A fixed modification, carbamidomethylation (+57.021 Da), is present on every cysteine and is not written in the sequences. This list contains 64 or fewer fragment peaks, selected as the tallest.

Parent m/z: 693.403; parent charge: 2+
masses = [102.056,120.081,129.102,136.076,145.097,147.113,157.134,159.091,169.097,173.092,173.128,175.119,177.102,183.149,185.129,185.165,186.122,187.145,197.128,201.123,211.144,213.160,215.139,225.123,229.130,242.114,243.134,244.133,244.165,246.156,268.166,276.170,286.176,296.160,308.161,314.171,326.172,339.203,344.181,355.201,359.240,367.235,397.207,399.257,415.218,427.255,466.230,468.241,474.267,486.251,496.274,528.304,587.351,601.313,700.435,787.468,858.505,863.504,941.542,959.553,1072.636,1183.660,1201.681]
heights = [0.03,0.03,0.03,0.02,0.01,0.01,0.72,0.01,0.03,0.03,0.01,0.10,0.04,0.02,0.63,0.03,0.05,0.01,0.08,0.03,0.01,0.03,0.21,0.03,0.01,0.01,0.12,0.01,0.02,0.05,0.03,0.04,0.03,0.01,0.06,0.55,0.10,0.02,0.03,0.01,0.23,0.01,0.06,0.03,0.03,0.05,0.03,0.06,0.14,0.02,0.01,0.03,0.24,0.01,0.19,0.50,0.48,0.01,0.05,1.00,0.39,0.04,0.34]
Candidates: {"AIEITASLIDLAR": "99%"}
Modifications: none; Calculated mass: 1384.7926 Da; Share of listed intensity explained: 90%; Source protein: non-reducing end alpha-L-arabinofuranosidase (BJF96_g8232, A0A2J8BUM0); Protein's organism: Verticillium dahliae; Precursor neutral mass: 1384.791 Da; Residues whose order the peaks leave open: A1-I2
Explained peaks:
102.06	immonium E
145.10	int. TA-CO
157.13	a2
173.09	int. TA
173.13	int. SL-CO
175.12	y1
185.13	b2
187.15	int. IT-CO
197.13	int. IT-H2O
201.12	int. SL
215.14	int. IT
225.12	int. IE-H2O
229.13	y2-NH3
243.13	int. IE
246.16	y2
286.18	a3
296.16	b3-H2O
314.17	b3
326.17	int. EIT-H2O
344.18	int. EIT
359.24	y3
399.26	a4
415.22	int. EITA
427.26	b4
474.27	y4
528.30	b5
587.35	y5
700.44	y6
787.47	y7
858.51	y8
941.54	y9-H2O
959.55	y9
1072.64	y10
1183.66	y11-H2O
1201.68	y11

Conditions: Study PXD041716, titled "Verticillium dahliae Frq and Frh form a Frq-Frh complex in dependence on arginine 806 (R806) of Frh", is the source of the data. organism=Verticillium dahliae JR2. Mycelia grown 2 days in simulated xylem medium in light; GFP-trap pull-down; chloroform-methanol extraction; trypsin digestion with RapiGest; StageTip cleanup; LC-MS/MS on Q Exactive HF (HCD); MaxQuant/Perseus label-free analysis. The proteins underwent trypsin digestion. Spectra from Q Exactive HF. The software merged each recognised isotope cluster into one peak at charge 1.